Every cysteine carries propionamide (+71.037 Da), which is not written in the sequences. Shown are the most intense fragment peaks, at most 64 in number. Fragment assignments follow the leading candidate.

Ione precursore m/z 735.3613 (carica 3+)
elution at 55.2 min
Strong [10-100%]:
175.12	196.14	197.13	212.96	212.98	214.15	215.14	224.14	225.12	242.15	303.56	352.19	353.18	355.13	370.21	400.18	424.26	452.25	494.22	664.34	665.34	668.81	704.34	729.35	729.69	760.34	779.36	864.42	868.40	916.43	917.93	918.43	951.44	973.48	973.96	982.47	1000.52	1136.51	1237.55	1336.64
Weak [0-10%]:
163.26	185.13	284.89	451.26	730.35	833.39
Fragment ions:
mz,ion
175.12,y1
664.34,y6
779.36,y7
916.43,y8
1136.51,y10
1237.55,y11
1336.64,y12
668.81,y12^2
704.34,y13^2
868.40,y16^2
917.93,y17^2
242.15,b2
370.21,b3
224.14,b2-H2O
225.12,b2-NH3
352.19,b3-H2O
353.18,b3-NH3
451.26,b4-H2O
452.25,b4-NH3
214.15,a2
729.35,prec-H2O^3
729.69,prec-NH3^3
400.18,int(AEQA)
918.43,y17^2 13C
Leading candidate: QLQVAEQAVTGYHDPFSGTR
ID confidence: confident, 99%
Mods: none
Calculated mass: 2203.0658 Da
Error: -1.7 ppm
Backbone bonds with an ion: 11 of 19
Residues whose order the peaks leave open: Q1-L2, A5-Q7, G11-Y12, P15-T19

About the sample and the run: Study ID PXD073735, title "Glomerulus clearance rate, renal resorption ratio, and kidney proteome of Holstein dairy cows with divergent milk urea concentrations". Species: Bos taurus. Conditions of this sample: strain: German Holstein; material: kidney cortex and medulla; medium: total mixed ration, 15% crude protein. Proteolytic enzyme: trypsin. MS used: Q Exactive HF.